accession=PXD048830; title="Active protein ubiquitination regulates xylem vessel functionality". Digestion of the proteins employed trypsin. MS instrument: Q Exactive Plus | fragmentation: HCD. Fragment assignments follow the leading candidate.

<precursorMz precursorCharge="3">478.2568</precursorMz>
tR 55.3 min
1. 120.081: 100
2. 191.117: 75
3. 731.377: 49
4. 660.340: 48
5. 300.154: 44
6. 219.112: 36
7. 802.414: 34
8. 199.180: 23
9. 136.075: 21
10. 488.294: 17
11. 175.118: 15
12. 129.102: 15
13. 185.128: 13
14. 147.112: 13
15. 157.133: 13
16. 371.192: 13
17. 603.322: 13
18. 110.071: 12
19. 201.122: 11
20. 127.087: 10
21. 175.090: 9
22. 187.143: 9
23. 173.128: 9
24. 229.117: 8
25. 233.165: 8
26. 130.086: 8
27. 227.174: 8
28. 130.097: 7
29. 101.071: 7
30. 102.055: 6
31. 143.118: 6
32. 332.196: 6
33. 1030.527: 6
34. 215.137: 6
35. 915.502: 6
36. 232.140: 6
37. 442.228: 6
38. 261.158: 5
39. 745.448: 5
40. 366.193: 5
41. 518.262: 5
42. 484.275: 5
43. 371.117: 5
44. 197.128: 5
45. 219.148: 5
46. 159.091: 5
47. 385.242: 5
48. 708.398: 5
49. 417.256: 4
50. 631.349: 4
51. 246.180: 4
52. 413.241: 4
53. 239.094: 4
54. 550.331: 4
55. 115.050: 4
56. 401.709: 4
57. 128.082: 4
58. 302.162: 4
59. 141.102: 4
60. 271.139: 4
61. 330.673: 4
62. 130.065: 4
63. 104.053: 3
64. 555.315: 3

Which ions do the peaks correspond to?
175.118 [y1], 417.256 [y2], 488.294 [y3], 603.322 [y4], 302.162 [y4++], 660.340 [y5], 330.673 [y5++], 731.377 [y6], 366.193 [y6++], 802.414 [y7], 401.709 [y7++], 915.502 [y8], 1030.527 [y9], 219.112 [b2], 332.196 [b3], 518.262 [b5], 631.349 [b6], 191.117 [a2], 157.133 [int LA-CO], 185.128 [int LA], 201.122 [int DL-CO], 229.117 [int DL], 233.165 [int FL-CO], 261.158 [int FL], 300.154 [int LAD], 371.192 [int ADLA], 413.241 [int LADL], 120.081 [immonium F]

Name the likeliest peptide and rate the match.
AFLADLAAGDAK(+114.04)R
Assignment confidence: high, 99%